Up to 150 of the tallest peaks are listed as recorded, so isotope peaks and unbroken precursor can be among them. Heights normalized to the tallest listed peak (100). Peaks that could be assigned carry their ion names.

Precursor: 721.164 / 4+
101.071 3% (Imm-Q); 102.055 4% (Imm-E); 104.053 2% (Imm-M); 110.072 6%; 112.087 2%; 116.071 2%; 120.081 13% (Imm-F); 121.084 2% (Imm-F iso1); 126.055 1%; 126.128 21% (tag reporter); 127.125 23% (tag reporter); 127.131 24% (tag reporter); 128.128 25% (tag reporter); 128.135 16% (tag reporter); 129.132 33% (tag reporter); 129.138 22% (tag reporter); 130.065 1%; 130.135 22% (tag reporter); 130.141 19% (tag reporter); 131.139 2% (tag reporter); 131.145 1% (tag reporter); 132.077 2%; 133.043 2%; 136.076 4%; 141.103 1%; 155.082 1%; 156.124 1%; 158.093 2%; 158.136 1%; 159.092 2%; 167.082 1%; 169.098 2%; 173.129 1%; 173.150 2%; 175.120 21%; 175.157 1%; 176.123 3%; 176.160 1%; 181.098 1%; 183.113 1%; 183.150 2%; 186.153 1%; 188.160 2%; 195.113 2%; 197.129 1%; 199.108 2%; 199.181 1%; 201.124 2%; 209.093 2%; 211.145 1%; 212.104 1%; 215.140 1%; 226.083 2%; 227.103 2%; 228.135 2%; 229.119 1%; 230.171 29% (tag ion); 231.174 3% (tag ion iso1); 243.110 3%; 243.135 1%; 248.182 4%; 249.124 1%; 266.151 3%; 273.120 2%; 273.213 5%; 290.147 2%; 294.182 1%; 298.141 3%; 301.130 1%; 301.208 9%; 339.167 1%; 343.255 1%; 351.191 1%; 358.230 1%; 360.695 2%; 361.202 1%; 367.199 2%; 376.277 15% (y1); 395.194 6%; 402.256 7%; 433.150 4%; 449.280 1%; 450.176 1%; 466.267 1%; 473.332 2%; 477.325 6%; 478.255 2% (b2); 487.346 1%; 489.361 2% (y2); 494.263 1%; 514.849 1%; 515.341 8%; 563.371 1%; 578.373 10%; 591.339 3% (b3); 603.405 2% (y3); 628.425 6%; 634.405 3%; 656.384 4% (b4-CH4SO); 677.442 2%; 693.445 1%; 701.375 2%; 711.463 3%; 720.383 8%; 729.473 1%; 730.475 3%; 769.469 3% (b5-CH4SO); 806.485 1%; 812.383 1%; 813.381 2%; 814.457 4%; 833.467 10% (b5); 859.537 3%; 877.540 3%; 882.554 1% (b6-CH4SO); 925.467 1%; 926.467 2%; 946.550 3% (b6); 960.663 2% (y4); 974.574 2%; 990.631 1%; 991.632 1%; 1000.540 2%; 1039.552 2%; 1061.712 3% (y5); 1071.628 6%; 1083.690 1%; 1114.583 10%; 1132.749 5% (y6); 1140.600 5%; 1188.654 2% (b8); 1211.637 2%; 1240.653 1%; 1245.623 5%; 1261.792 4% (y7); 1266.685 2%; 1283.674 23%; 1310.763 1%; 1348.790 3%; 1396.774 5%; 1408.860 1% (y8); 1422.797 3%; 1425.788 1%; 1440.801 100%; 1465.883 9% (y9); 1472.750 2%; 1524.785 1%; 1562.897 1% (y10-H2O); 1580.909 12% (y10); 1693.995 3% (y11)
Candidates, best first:
#1 [+229.1629]-TM[+15.9949]LELLNQLDGFEATK[+229.1629]NIK[+229.1629] - 0.99
PTMs: a TMT 6/10/11-plex tag on the N-terminus, oxidation on M2, a TMT 6/10/11-plex tag on K16 and a TMT 6/10/11-plex tag on K19
Formula: C120[13C]12H220N27[15N]3O38S
Calculated monoisotopic mass: 2880.6239 Da
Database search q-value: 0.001
From protein: 26S proteasome regulatory subunit 8 (PSMC5, P62195)
Residues: 272-290
Precursor neutral mass: 2880.627 Da

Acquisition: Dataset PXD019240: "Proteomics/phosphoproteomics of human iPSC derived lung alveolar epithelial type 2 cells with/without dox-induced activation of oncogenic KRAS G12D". The sample comes from Homo sapiens. Conditions of this sample: strain: iPSC line with NKX2-1 GFP and SFTPC tdTomato reporters; material: iPSC-derived alveolar epithelial type 2 cells; genotype: doxycycline-inducible KRAS G12D in AAVS1; extract: whole proteome; tmt mix: doxycycline vs vehicle. Enzyme used for proteolysis: trypsin. The measurements were made on Q Exactive HF-X. The peak lists were processed by MaxQuant, which moves fragments of known charge to their 1+ m/z.